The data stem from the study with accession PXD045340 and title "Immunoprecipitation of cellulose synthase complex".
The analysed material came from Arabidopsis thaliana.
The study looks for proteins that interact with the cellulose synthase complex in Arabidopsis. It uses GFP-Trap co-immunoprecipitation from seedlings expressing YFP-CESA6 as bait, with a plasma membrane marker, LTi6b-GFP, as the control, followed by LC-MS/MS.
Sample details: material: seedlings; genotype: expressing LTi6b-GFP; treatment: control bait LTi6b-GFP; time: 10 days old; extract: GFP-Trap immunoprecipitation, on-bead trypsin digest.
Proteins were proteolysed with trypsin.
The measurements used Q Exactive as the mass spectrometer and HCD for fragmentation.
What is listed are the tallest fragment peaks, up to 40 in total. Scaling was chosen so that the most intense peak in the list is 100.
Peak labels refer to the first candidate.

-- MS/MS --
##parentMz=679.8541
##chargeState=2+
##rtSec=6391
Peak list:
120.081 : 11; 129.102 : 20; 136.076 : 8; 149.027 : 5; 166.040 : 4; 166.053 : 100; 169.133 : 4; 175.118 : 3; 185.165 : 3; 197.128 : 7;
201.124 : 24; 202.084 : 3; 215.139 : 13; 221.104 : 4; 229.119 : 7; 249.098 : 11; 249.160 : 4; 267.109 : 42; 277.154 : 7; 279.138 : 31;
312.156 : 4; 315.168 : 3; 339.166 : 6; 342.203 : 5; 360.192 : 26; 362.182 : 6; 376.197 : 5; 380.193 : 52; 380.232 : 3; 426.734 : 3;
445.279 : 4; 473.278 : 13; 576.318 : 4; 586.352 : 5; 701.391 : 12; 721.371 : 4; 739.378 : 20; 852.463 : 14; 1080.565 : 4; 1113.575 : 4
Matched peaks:
166.053: y1 +M[Oxidation]
279.138: y2 +L
267.109: b2 +EH
380.193: b3 +L
576.318: b5 +PV
739.378: b6 +Y
852.463: b7 +I
426.734: b7(2+)
1080.565: b9 +ID
215.139: y2-CH4SO
249.098: b2-H2O
362.182: b3-H2O
721.371: b6-H2O
169.133: internal-PV-CO
197.128: internal-PV
201.124: internal-ID-CO
229.119: internal-ID
249.160: internal-YI-CO
277.154: internal-YI
342.203: internal-IID
360.192: internal-PVY
473.278: internal-LPVY
701.391: internal-PVYIID
136.076: Y immonium
Assignment: EHLPVYIIDLM[Oxidation]
ID confidence: 99%
Close rivals: -
PTMs: oxidation on M11 | Formula: C63H99N13O18S | Calculated monoisotopic mass: 1357.6952 Da | Bonds covered: 7 of 10 | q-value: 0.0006 | Source protein: Small ribosomal subunit protein uS19c (rps19, P56808) | Protein positions: 56-66 | Organism: Arabidopsis thaliana | Measured neutral mass: 1357.694 Da | Cleavage: one end was not made by the enzyme